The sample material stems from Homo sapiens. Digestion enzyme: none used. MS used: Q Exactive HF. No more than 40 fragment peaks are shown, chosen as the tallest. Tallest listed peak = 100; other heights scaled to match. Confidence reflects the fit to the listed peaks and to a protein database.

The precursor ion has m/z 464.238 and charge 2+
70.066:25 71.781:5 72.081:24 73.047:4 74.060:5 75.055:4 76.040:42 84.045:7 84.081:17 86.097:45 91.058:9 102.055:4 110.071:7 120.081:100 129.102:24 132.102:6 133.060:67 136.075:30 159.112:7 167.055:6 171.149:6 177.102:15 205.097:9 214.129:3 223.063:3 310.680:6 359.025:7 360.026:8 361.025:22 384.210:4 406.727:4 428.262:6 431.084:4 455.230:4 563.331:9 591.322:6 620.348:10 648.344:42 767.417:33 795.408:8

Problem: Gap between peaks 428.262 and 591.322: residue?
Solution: Here the gap is 163.060, a match for tyrosine (Y) with its residue mass of 163.063.

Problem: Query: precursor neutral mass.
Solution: (m/z − 1.00728) × 2 = 926.461 Da.

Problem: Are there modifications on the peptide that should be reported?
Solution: None to report.

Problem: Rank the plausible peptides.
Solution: {"GRTLYGFGG": 0.99}

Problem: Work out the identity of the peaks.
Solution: T immonium = 74.060, y1 = 76.040, L/I immonium = 86.097, F immonium = 120.081, y2 = 133.060, Y immonium = 136.075, int GF-28 = 177.102, int GF = 205.097, b2 = 214.129, b4 = 428.262, precursor-18^2 = 455.230, a5 = 563.331, b5 = 591.322, a6 = 620.348, b6 = 648.344, a7 = 767.417, b7 = 795.408

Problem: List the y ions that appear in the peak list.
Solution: y1 and y2.

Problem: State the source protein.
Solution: Histone H4 (H4C1, P62805), residues 95 to 103.

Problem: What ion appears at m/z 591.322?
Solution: The ion at m/z 591.322 is b5, corresponding to the first 5 residues (GRTLY), charge 1+.

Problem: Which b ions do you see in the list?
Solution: b2, b4, b5, b6 and b7.